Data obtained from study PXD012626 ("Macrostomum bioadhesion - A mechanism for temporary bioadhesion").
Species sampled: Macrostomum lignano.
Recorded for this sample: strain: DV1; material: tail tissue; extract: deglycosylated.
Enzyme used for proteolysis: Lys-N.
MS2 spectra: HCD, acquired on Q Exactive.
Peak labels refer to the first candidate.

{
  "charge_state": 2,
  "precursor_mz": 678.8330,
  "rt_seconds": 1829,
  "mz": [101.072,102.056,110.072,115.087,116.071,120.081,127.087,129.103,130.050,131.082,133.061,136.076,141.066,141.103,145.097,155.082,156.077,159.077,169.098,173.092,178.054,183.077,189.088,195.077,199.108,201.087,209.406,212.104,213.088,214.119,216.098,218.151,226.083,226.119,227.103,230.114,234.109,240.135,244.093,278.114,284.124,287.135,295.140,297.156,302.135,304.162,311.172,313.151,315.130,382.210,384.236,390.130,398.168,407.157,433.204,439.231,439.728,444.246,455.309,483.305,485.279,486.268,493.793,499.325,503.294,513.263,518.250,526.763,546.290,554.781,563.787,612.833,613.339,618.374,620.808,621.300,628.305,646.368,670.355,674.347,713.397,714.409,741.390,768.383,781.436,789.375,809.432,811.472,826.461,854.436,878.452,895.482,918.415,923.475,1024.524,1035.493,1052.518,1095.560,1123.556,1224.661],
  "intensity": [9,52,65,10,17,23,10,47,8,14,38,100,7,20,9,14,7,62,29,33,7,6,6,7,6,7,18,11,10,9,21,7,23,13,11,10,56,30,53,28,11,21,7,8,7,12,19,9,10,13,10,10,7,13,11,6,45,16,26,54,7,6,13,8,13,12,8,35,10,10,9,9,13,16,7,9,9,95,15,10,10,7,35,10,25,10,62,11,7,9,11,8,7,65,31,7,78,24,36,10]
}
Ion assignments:
133.061	y2
234.109	y3
384.236	b3
483.305	b4
646.368	b5
809.432	b6
923.475	b7
1052.518	b8
526.763	b8 2+
1123.556	b9
216.098	y3-H2O
287.135	y4-H2O
1035.493	b8-NH3
518.250	b8-NH3 2+
455.309	a4
618.374	a5
781.436	a6
895.482	a7
1024.524	a8
1095.560	a9
212.104	internal ATG-H2O
230.114	internal ATG
284.124	internal EAT-H2O
302.135	internal EAT
315.130	internal NEA
407.157	internal YNE
102.056	immonium E
136.076	immonium Y
Assignment: RINVYYNEATGG
Assignment confidence: 0.99
Competing matches: n/a
PTMs: none
Molecular formula: C59H89N17O20
Theoretical neutral mass: 1355.6470 Da
Error: +3.3 ppm
Cleavages seen: 8 of 11
Order not fixed by the main ion series: R1-N3